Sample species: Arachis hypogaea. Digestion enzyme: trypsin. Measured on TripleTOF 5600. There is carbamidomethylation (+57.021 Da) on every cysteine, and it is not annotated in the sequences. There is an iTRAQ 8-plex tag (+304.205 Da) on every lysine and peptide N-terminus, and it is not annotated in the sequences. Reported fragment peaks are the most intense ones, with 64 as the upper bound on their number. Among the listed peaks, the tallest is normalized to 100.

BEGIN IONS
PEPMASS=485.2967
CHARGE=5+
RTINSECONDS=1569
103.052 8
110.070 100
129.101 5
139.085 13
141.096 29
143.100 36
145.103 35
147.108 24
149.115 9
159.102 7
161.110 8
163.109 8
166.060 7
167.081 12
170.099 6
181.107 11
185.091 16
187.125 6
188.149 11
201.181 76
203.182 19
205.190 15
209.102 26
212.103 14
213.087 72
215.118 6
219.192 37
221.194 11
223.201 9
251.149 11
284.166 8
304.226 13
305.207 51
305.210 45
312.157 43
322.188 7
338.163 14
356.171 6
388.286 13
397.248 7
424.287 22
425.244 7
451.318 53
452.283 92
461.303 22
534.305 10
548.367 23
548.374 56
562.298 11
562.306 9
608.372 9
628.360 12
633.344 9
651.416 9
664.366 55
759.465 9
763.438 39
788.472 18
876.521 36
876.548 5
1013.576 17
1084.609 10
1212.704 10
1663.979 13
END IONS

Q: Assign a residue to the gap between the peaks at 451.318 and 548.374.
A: Between the peaks lies a gap of 97.056, matching proline (P), for which the residue mass is 97.053.

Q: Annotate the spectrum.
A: y1 +K (451.318); y2 +P (548.374); y4 +PN (759.465); b1 +F (452.283); b3 +PD (664.366); b4 +V (763.438); b5 +I (876.521); b6 +H (1013.576); b7 +A (1084.609); b9 +FK (1663.979); a1 (424.287); internal PDV (312.157); internal IHA (322.188); internal HAF (356.171); internal PDVI (425.244); internal PDVIH (562.298); internal AFK (651.416); internal HAFK (788.472); imm H (110.070)

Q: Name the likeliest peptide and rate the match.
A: FPDVIHAFKPNPK
Certainty: 0.99
Other candidates: none found

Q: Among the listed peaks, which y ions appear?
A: y1, y2 and y4.